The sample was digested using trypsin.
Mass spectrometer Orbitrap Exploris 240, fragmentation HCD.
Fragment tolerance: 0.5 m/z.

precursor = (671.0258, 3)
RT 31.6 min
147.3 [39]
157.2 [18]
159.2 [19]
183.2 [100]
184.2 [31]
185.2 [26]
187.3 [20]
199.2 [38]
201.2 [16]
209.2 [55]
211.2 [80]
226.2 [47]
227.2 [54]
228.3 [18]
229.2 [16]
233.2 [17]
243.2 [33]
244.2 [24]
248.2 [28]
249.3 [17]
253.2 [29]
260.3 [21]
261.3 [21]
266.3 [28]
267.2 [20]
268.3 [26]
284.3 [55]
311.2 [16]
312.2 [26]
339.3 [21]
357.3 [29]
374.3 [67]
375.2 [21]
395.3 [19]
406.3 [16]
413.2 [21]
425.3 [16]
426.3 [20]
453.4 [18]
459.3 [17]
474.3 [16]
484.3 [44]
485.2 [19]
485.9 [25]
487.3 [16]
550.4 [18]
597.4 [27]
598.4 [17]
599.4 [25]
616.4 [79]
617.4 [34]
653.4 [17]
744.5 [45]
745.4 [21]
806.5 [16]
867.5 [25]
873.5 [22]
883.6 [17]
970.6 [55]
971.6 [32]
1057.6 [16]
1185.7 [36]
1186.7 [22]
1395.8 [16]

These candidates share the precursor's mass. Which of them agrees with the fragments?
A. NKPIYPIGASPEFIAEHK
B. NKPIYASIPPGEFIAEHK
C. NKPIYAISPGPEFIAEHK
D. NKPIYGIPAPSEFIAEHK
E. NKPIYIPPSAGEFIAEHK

Choice A, NKPIYPIGASPEFIAEHK. The matched b and y ions number 18 for A, 12 for B, 14 for C, 14 for D and 13 for E.

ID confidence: 0.99
Peak annotations:
616.4: b_5
970.6: y_8
284.3: y_2
227.2: b_4++
226.2: b_2-NH3
744.5: y_6
484.3: y_4
147.3: y_1
1185.7: y_11
617.4: b_5 isotope
243.2: b_2
971.6: y_8 isotope
357.3: b_6++
266.3: y_2-H2O
597.4: y_5
312.2: a_3
599.4: b_5-NH3
485.9: y_8++
1186.7: y_11 isotope
873.5: y_7
413.2: y_3
745.4: y_6 isotope
485.2: y_4 isotope
395.3: y_3-H2O
453.4: b_4
883.6: b_8
1057.6: y_9
1395.8: y_13